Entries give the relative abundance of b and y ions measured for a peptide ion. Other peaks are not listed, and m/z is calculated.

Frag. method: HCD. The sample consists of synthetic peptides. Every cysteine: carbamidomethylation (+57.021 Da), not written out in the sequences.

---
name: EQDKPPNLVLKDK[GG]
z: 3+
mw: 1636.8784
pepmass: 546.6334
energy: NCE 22
mass_to_charge: [258.108,261.156,309.184,358.719,376.183,405.193,415.261,461.735,504.278,511.269,520.809,569.335,617.362,633.382,689.372,690.896,716.430,754.925,809.379,829.514,922.463,943.557]
intensity: [60,50,50,130,50,10,50,90,170,50,20,230,999,120,20,589,360,20,20,70,40,10]
assignment: ["b2","y1","y4++","y5++","y2","b7++","y6++","b8++","y3","b9++","y8++","y9++","y4","y10++","b12++","y11++","y5","y12++","b7","y6","b8","y7"]

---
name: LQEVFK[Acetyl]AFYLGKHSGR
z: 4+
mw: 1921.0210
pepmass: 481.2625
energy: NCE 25
mass_to_charge: [228.619,242.150,306.503,319.172,321.178,355.526,371.193,377.720,379.205,394.221,429.740,435.907,456.231,459.251,470.261,484.930,517.953,532.785,560.967,568.304,584.326,603.653,617.329,641.348,653.357,726.891,754.432,776.425,787.435,858.472,917.495]
intensity: [30,160,10,40,50,80,90,150,40,170,30,120,90,400,150,180,60,609,80,999,10,40,150,100,250,160,50,30,50,50,20]
assignment: ["y4++","b2","y8+++","y3","y6++","y9+++","b3","y7++","y10+++","b6++","b7++","y11+++","y4","y8++","b4","y12+++","y13+++","y9++","y14+++","y10++","y5","y15+++","b5","y6","y11++","y12++","y7","y13++","b6","b7","y8"]

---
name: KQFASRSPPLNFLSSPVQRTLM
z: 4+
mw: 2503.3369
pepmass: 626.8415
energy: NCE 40
mass_to_charge: [150.058,240.138,257.161,263.142,403.219,404.229,422.739,451.746,500.272,520.291,556.814,613.836,648.350,687.370,743.912,747.418,805.432,844.471,931.503,1018.535,1112.621,1226.664]
intensity: [290,200,60,40,50,70,210,220,130,100,310,999,509,390,30,320,70,749,160,430,60,90]
assignment: ["y1","b6+++","b2","y2","b7++","b3","y7++","b8++","b9++","y4","b10++","b11++","y5","b12++","b13++","y6","b7","y7","y8","y9","b10","b11"]

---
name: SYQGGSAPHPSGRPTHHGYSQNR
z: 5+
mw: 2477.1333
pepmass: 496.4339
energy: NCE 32
mass_to_charge: [175.119,251.103,379.161,417.220,431.202,499.731,504.252,531.926,577.612,598.781,609.963,633.642,662.653,667.316,676.832,681.660,700.667,724.337,748.859,797.385,861.396,865.915,914.441,1196.556]
intensity: [32,105,21,21,221,11,95,441,147,21,179,32,53,95,21,42,74,200,53,999,21,32,32,21]
assignment: ["y1","b2","b3","y3","y7++","y8++","y4","y14+++","y15+++","y10++","y16+++","y17+++","y18+++","y5","y11++","y19+++","y20+++","y6","y13++","y14++","y7","y15++","y16++","y10"]

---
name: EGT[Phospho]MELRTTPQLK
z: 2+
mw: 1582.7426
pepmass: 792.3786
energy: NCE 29
mass_to_charge: [147.113,187.071,260.197,368.085,478.798,485.308,543.319,586.356,608.840,662.784,687.404,843.505,956.589,1085.631,1216.672,1437.644]
intensity: [639,50,759,60,100,999,160,130,699,70,130,200,210,200,90,70]
assignment: ["y1","b2","y2","b3","y8++","y4","y9++","y5","y10++","b11++","y6","y7","y8","y9","y10","b12"]

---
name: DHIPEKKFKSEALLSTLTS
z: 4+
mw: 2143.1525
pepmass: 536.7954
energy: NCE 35
mass_to_charge: [106.050,207.098,253.093,366.177,424.735,447.238,470.917,508.612,546.307,562.317,575.322,592.273,609.000,670.354,680.377,705.872,712.903,762.414,805.467,818.956,848.462,862.473,912.996]
intensity: [500,529,999,899,20,20,60,180,200,30,50,30,30,30,30,60,20,150,20,100,20,40,70]
assignment: ["y1","y2","b2","b3","b7++","b11+++","b12+++","b13+++","b14+++","b9++","y11++","b5","b16+++","b11++","b18+++","b12++","y13++","b13++","y8","b14++","b7","b15++","b16++"]

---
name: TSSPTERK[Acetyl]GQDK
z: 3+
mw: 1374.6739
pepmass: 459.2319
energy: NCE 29
mass_to_charge: [147.113,189.087,262.140,387.217,447.220,451.738,493.749,502.262,550.788,594.304,617.325,637.820,773.426,902.469,1003.517]
intensity: [70,160,50,20,50,30,20,130,759,999,10,410,20,20,30]
assignment: ["y1","b2","y2","y6++","y4","y7++","b9++","y8++","y9++","y10++","y5","y11++","y6","y7","y8"]

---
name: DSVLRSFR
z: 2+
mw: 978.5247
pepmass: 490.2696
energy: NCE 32
mass_to_charge: [175.119,203.066,302.135,322.187,339.706,389.240,409.219,432.756,565.320,571.320,658.352,805.420]
intensity: [240,90,50,30,20,10,120,999,30,30,30,80]
assignment: ["y1","b2","b3","y2","y5++","y6++","y3","y7++","y4","b5","b6","b7"]

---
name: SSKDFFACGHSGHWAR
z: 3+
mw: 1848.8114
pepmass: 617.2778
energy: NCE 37
mass_to_charge: [175.071,175.119,246.156,285.151,418.193,425.707,432.235,454.218,534.233,569.294,569.752,626.316,643.286,713.348,716.820,774.333,838.357,850.407,907.428,1067.459,1138.496,1285.564]
intensity: [100,480,230,60,180,180,250,110,340,150,350,529,260,999,180,210,50,280,649,500,420,120]
assignment: ["b2","y1","y2","y4++","b4","y7++","y3","y8++","y9++","y4","y10++","y5","y11++","y6","y12++","y13++","b15++","y7","y8","y9","y10","y11"]

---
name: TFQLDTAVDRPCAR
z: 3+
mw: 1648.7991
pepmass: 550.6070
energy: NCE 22
mass_to_charge: [249.123,377.182,437.222,472.740,490.266,523.264,580.777,637.320,701.349,774.883]
intensity: [190,70,20,20,20,50,190,440,999,30]
assignment: ["b2","b3","y7++","y8++","b4","y9++","y10++","y11++","y12++","y13++"]

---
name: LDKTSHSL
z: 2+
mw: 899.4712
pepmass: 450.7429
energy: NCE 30
mass_to_charge: [110.071,132.102,219.134,229.118,336.687,341.680,356.193,385.196,394.201,443.225,458.261,544.273,672.367,682.352,769.384,787.394]
intensity: [80,110,539,360,569,390,270,719,999,240,50,639,759,300,240,939]
assignment: ["imm H","y1","y2","b2","y6++","b6++","y3","b7++","y7++","y4","b4","y5","y6","b6","b7","y7"]

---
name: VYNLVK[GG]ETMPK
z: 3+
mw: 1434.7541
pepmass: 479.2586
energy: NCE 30
mass_to_charge: [147.113,244.166,263.139,375.206,377.182,424.221,473.755,476.254,490.266,530.297,589.334,605.296,847.434,946.503,1059.587]
intensity: [290,999,310,210,500,190,290,320,240,490,80,569,809,480,190]
assignment: ["y1","y2","b2","y3","b3","y6++","y7++","y4","b4","y8++","b5","y5","y6","y7","y8"]

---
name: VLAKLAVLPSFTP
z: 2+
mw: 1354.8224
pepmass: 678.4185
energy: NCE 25
mass_to_charge: [116.071,213.160,217.118,284.197,364.187,404.786,412.292,453.313,496.829,525.376,548.271,570.363,596.413,620.887,661.356,695.481,808.565,905.618,992.650,1139.719,1143.677,1240.766]
intensity: [689,120,519,50,20,30,80,70,100,140,430,60,250,509,230,490,999,20,160,260,40,370]
assignment: ["y1","b2","y2","b3","y3","b8++","b4","b9++","b10++","b5","y5","b11++","b6","b12++","y6","b7","b8","b9","b10","b11","y11","b12"]

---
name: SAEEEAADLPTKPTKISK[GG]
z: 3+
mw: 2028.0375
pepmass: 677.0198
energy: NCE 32
mass_to_charge: [131.081,159.076,288.119,394.237,417.162,458.285,508.809,546.204,557.335,589.367,613.877,617.241,671.390,690.414,706.909,742.428,787.467,806.949,871.470,915.562,935.991,971.510,1016.610,1113.663,1226.747,1341.774,1412.811,1483.848]
intensity: [999,739,250,20,90,70,20,30,709,40,539,20,260,30,430,659,699,440,410,110,300,20,120,909,100,80,30,20]
assignment: ["y1++","b2","b3","y6++","b4","y7++","y8++","b5","y9++","y4","y10++","b6","y11++","y5","y12++","y13++","y6","y14++","y15++","y7","y16++","y17++","y8","y9","y10","y11","y12","y13"]